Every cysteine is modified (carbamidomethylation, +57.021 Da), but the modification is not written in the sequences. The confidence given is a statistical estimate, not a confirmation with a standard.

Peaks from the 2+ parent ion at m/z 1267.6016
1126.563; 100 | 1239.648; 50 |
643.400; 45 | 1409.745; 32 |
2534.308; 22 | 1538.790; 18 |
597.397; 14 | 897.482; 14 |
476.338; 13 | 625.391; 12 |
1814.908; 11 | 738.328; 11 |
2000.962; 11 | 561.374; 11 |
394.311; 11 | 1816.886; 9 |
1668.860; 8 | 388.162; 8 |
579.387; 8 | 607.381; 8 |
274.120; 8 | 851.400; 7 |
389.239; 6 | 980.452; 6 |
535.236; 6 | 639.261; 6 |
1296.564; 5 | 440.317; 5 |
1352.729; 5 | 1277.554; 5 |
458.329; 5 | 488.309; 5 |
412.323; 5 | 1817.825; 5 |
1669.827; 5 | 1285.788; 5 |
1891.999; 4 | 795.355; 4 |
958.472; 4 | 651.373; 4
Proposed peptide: SWNFGQFEEGILPACFYVLEK
Reliability: near certain, 99%
PTMs: only the fixed ones
Precursor mass error: -4.0 ppm
Backbone bonds with an ion: 13 of 20
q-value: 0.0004
Protein's organism: Danio rerio
Peak identities: 274.120 [b(2)] | 388.162 [b(3)] | 389.239 [y(3)] | 488.309 [y(4)] | 535.236 [b(4)] | 639.261 [internal-PACFY] | 651.373 [y(5)] | 738.328 [internal-PACFYV] | 958.472 [y(7)] | 1126.563 [y(9)] | 1239.648 [y(10)] | 1277.554 [b(11)-H2O] | 1352.729 [y(11)] | 1409.745 [y(12)] | 1538.790 [y(13)] | 1814.908 [y(15)]

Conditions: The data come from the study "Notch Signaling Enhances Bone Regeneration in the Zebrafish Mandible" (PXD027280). The sample was prepared from Danio rerio. The sample: material: regenerating mandible tissue. enzyme=trypsin. Recorded on Q Exactive HF. Processing: isotope clusters collapsed and converted to charge 1; other peaks left as measured.